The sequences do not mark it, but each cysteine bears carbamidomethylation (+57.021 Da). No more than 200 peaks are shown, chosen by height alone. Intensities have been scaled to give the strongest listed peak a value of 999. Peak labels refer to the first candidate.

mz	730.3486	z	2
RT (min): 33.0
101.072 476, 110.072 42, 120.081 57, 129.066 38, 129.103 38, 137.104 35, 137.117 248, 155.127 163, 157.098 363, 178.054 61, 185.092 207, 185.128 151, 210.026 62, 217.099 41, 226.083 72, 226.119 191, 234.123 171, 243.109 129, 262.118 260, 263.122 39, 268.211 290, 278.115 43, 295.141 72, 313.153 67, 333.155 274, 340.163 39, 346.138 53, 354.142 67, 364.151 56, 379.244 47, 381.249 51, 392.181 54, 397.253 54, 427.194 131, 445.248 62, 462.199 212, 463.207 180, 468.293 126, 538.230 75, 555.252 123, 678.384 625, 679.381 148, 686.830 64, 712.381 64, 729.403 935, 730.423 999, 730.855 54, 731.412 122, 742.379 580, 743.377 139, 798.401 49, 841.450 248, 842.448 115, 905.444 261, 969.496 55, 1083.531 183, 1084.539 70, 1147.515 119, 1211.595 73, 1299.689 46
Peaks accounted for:
mz,ion
185.128,y1 +R(+10.01)
445.248,y3 +LM(+15.99)
742.379,y6 +PAE
905.444,y7 +Y
686.830,y11(2+)
185.092,b2 +SP
313.153,b3 +Q
427.194,b4 +N
555.252,b5 +Q
381.249,y3-CH4SO
678.384,y6-CH4SO
841.450,y7-CH4SO
295.141,b3-H2O
538.230,b5-NH3
157.098,a2
340.163,int. PQN
101.072,Q immonium
679.381,y6-CH4SO iso1
743.377,y6 iso1
842.448,y7-CH4SO iso1
Best match: SPQNQYPAELM(+15.99)R(+10.01)
Probability: 99%
PTMs: oxidation on M11 and a heavy SILAC label on R12
Chemical formula: C55[13C]6H96N14[15N]4O21S
Monoisotopic mass: 1458.6801 Da
Matched intensity: 40%
Bonds covered: 8 of 11
Protein: DNA replication licensing factor MCM7 (MCM7, P33993)
Position in protein: 121-132

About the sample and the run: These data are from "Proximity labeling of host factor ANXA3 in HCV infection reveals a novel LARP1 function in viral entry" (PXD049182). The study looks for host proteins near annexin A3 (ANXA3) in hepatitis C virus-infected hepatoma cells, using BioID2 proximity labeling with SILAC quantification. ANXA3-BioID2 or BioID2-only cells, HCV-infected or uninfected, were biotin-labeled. Sample details: organism: Homo sapiens; hepatitis C virus; strain: Huh7.5; material: cell lysate streptavidin pull-down; extract: biotinylated proteins, streptavidin enrichment, in-gel trypsin digest. Cleavage enzyme: trypsin. Acquired on Q Exactive with HCD.